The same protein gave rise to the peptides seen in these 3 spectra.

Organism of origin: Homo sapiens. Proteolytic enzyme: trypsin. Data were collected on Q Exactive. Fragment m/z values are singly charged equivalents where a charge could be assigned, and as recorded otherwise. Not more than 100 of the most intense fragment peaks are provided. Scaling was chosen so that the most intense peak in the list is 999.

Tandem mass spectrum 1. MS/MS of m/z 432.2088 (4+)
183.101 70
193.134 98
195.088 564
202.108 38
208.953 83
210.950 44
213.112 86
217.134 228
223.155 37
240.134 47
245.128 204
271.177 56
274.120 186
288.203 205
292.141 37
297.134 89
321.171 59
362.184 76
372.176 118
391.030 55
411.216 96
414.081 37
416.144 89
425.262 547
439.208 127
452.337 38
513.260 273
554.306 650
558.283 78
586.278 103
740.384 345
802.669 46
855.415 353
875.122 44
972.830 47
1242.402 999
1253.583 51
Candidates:
1. GHPFFEGVDWEHIR: 99%
Peak identities:
  195.088 b2
  217.134 int(PF-CO)
  245.128 int(PF)
  271.177 y2-NH3
  288.203 y2
  292.141 b3
  362.184 y5-NH3++
  411.216 a4
  425.262 y3
  439.208 b4
  554.306 y4
  558.283 a5
  586.278 b5
  740.384 y5
  855.415 y6

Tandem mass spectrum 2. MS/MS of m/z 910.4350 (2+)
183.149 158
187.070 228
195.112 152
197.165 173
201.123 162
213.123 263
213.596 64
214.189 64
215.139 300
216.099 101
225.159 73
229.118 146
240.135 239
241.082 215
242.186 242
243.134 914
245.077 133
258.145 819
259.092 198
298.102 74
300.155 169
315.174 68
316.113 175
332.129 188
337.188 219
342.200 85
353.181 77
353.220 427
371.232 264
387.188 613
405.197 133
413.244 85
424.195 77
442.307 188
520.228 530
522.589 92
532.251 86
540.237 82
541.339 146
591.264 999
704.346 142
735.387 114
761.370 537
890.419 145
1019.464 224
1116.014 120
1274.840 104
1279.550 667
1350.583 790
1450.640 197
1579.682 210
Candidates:
1. KLEVAMEEEGLADEEK: 99%
Peak identities:
  201.123 int(EV-CO)
  214.189 a2
  215.139 int(LE-CO)
  225.159 b2-NH3
  229.118 int(EV)
  241.082 int(EE-H2O)
  242.186 b2
  243.134 int(LE)
  245.077 int(DE)
  258.145 y2-H2O
  259.092 int(EE)
  332.129 int(AME)
  353.220 b3-H2O
  371.232 b3
  387.188 y3-H2O
  405.197 y3
  413.244 int(LEVA)
  520.228 y4
  541.339 b5
  591.264 y5
  704.346 y6
  761.370 y7
  890.419 y8
  1019.464 y9
  1279.550 y11
  1350.583 y12

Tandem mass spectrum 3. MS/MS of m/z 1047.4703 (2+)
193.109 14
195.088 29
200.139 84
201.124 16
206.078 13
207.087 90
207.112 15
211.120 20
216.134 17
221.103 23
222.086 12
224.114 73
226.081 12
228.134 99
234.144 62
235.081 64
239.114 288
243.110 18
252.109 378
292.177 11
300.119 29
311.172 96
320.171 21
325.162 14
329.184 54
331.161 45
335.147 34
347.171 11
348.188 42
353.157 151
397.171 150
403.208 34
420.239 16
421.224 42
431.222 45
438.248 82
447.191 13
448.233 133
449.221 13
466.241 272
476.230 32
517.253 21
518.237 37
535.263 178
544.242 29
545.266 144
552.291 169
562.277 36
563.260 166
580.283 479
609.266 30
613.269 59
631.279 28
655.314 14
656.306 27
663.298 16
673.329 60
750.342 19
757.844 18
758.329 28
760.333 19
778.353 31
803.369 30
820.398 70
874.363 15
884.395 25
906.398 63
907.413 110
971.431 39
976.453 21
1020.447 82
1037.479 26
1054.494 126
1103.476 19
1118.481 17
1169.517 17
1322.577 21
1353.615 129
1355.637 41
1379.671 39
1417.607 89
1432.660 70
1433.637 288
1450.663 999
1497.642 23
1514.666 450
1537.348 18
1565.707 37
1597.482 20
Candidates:
1. NLTHNPPSDFSFQNM[Oxidation]NSK: 99%
Peak identities:
  200.139 a2
  216.134 y2-H2O
  228.134 b2
  234.144 y2
  300.119 int(PSD)
  311.172 b3-H2O
  329.184 b3
  331.161 y3-NH3
  335.147 int(THN-H2O)
  348.188 y3
  353.157 int(THN)
  397.171 int(PPSD)
  438.248 a4
  447.191 int(PSDF)
  448.233 b4-H2O
  449.221 b4-NH3
  466.241 b4
  544.242 int(PPSDF)
  545.266 y5-CH4SO
  552.291 a5
  562.277 b5-H2O
  563.260 b5-NH3
  580.283 b5
  609.266 y5
  673.329 y6-CH4SO
  757.844 y13++
  820.398 y7-CH4SO
  874.363 y15-H2O++
  884.395 y7
  971.431 y8
  976.453 b9
  1054.494 y9-CH4SO
  1118.481 y9
  1169.517 y10-CH4SO
  1353.615 y12-CH4SO
  1417.607 y12
  1450.663 y13-CH4SO
  1497.642 y13-NH3
  1514.666 y13

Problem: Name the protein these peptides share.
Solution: Serine/threonine-protein kinase 38-like (STK38L, Q9Y2H1).

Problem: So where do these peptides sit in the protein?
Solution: KLEVAMEEEGLADEEK (48-63), NLTHNPPSDFSFQNMNSK (249-266), GHPFFEGVDWEHIR (379-392).

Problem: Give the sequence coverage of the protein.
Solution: Coverage by residue: 48 of 464 (10%).